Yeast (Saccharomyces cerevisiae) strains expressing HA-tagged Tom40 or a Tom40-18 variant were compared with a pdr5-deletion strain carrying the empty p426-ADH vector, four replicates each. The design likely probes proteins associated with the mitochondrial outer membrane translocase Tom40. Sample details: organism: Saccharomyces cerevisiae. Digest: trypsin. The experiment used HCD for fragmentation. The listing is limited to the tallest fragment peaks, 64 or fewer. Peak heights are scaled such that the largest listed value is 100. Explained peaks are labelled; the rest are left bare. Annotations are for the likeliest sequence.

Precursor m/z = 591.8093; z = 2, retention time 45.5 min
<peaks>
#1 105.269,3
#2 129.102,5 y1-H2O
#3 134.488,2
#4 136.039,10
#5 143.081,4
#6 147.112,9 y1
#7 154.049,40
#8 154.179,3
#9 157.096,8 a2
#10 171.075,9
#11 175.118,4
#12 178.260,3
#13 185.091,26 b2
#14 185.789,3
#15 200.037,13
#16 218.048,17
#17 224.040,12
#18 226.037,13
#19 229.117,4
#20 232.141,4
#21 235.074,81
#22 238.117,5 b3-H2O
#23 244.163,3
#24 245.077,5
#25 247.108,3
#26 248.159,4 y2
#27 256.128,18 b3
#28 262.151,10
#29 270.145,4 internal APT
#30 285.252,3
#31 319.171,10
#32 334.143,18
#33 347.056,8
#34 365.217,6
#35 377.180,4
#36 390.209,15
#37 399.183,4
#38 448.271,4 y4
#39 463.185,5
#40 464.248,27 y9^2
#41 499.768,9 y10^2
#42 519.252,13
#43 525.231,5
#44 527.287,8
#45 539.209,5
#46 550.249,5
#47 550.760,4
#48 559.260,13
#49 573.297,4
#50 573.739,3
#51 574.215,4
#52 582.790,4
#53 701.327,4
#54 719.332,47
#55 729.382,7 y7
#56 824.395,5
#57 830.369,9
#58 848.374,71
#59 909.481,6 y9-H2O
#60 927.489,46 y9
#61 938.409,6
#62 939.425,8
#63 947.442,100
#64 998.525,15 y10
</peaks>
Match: SPAPTGSHSLTK 99%
Calculated monoisotopic mass: 1181.6041 Da | Precursor mass error: -0.0 ppm | Bonds covered: 6 of 11 | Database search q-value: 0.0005